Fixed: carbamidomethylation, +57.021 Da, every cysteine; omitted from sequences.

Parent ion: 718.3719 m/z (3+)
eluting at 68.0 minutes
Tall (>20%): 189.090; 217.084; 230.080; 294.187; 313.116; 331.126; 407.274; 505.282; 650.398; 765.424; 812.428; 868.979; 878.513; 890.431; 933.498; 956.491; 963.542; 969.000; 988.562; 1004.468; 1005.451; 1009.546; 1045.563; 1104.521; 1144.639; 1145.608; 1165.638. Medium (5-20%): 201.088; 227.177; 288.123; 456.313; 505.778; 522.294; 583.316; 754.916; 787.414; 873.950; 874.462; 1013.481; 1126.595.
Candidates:
1) SEAEIDMELFHQNHLIVK (confidence 0.90)
Modified residues: none; Chemical formula: C95H149N25O30S; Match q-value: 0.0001; Precursor neutral mass: 2152.094 Da; Order taken from the database: S1-E2, M7-F10, H11-K18
Identified fragments: 988.562 = y8, 754.916 = y12(2+), 812.428 = y13(2+), 868.979 = y14(2+), 933.498 = y15(2+), 969.000 = y16(2+), 217.084 = b2, 288.123 = b3, 189.090 = a2

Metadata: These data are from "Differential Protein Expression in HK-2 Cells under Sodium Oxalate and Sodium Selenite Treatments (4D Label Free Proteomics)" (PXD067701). This one is from Homo sapiens. Protease used: trypsin. Acquisition: HCD on Q Exactive.